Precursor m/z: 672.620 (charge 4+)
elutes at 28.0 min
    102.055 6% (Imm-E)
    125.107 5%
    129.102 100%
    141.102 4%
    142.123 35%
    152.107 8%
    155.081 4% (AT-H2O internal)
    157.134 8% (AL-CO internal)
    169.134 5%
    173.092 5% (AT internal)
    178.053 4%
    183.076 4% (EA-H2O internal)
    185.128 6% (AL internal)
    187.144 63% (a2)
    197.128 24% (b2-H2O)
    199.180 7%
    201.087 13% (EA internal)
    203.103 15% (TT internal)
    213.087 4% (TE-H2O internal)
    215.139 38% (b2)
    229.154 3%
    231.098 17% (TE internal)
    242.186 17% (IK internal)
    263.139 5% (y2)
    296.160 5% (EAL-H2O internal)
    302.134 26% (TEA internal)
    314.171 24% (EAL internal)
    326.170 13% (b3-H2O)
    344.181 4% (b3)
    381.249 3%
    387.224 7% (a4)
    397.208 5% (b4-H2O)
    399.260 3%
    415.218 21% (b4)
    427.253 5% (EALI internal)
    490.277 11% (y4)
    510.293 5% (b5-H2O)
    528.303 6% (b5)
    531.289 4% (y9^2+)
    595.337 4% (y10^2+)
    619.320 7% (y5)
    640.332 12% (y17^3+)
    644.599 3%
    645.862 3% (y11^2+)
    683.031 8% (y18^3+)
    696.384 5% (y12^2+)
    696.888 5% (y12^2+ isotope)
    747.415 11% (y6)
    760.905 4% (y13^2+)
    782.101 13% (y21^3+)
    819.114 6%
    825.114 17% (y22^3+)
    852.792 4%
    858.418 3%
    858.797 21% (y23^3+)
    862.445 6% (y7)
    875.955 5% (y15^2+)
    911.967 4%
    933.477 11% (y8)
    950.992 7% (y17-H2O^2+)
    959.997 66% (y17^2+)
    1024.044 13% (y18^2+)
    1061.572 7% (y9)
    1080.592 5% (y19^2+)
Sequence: ITEALIKPATEETTKKADKEARPF
Confidence in the match: 99%
Chemical formula: C119H199N31O39
Intensity explained: 75%
Bonds covered: 19 of 23
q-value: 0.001
From protein: Ig-like domain-containing protein (A0A1I8I158)
Position in protein: 186-209
Species: Macrostomum lignano
Observed mass: 2686.451 Da
Residues whose order the peaks leave open: P8-A9, T10-E11, A21-R22, P23-F24

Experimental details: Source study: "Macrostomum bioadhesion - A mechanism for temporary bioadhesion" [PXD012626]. Organism of origin: Macrostomum lignano. The sample: strain: DV1; material: adhesive footprints. Cleaved with chymotrypsin. Acquired on Q Exactive with HCD.